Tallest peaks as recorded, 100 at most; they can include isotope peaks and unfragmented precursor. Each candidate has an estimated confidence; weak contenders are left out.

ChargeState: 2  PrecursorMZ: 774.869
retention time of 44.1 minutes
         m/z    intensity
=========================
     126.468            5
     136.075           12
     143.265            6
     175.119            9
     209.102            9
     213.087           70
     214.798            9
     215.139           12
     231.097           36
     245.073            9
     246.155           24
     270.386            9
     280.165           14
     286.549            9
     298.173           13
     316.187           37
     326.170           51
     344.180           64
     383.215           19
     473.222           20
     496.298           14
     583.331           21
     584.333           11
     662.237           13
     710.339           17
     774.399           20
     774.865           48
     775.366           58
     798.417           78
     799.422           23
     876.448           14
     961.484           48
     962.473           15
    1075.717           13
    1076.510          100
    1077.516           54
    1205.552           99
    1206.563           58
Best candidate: (+42.01)-STLEDYSQSLHAR 0.99
Calculated mass: 1547.7216 Da
Matched intensity: 87%
Bond coverage: 11 of 12
Protein match: Oxidative stress-responsive serine-rich protein 1 (OSER1, Q9NX31)
Residues: 232-244
Taxon: Homo sapiens
Observed mass: 1547.723 Da
Residues the ladder does not order: S7-Q8
Peak assignments: 136.08 = Imm-Y, 175.12 = y1, 209.10 = internal-HA, 213.09 = b2-H2O, 215.14 = internal-TL, 231.10 = b2, 246.16 = y2, 316.19 = a3, 326.17 = b3-H2O, 344.18 = b3, 383.22 = y3, 473.22 = b4, 496.30 = y4, 583.33 = y5, 584.33 = y5 M+1, 710.34 = y12^2, 774.87 = prec^2, 775.37 = prec^2 M+1, 798.42 = y7, 799.42 = y7 M+1, 961.48 = y8, 1076.51 = y9, 1077.52 = y9 M+1, 1205.55 = y10, 1206.56 = y10 M+1

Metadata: Species sampled: Homo sapiens. Protein digestion was performed with trypsin. The experiment used HCD for fragmentation.